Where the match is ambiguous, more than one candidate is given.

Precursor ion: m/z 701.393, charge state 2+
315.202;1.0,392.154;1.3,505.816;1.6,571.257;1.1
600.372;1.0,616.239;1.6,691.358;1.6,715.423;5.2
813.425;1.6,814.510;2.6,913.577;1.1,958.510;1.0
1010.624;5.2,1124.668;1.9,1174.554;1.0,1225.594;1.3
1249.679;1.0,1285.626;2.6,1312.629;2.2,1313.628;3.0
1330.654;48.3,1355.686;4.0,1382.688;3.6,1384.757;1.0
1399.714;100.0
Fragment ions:
315.202,y3 +PAK
600.372,y6 +TLA
814.510,y8 +LT
913.577,y9 +V
1010.624,y10 +P
505.816,y10²⁺
1124.668,y11 +N
392.154,b3 +YNN
571.257,b5-NH3
Assignment: YNNPVLTTLAPAK (confidence 0.90)
PTMs: none | Molecular formula: C64H104N16O19 | Calculated mass: 1400.7664 Da | Matched intensity: 9% | Cleavages seen: 6 of 12 | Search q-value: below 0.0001 | Neutral mass: 1400.771 Da | Order taken from the database: Y1-N2, L6-T7, T8-A10, P11-K13

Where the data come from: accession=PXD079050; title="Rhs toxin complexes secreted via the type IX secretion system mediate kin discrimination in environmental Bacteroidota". organism=Chryseobacterium nematophagum. Recorded for this sample: material: culture supernatant (secreted proteins); genotype: wild type; time: overnight culture; extract: TCA precipitation. Peptides were generated by digestion with trypsin. Spectra were acquired on timsTOF HT.